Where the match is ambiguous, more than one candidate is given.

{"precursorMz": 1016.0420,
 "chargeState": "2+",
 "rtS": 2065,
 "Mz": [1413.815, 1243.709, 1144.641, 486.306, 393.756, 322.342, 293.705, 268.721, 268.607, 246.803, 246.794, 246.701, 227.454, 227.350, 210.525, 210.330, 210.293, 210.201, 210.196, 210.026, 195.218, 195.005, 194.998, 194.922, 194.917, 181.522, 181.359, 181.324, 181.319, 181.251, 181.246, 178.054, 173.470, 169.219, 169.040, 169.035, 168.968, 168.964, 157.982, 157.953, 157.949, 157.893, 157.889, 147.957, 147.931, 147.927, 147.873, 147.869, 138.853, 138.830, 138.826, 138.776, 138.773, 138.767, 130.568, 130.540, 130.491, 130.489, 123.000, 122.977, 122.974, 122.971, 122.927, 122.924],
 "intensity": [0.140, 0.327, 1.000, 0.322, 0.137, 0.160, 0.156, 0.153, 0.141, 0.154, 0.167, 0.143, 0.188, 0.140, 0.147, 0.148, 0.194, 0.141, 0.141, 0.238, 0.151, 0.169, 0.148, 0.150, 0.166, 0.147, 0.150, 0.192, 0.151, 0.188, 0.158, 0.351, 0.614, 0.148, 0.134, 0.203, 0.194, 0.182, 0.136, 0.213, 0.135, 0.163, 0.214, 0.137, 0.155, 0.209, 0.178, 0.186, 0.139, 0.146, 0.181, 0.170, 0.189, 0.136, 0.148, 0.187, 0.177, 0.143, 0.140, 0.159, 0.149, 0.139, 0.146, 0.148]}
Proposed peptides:
#1 NSSELSGIVPFSDVIPTLR - 0.60
Precursor neutral mass: 2030.069 Da
What each peak is:
m/z 486.306: y4
m/z 1144.641: y10
m/z 1243.709: y11
m/z 1413.815: y13

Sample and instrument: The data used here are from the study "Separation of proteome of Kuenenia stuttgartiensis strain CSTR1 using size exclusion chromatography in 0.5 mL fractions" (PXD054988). The sample analysed here came from Candidatus Kuenenia stuttgartensis. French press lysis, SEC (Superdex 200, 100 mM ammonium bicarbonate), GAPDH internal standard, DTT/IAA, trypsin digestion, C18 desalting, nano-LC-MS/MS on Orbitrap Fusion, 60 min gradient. The proteins were cleaved with trypsin. Instrument and fragmentation method: Orbitrap Fusion, HCD.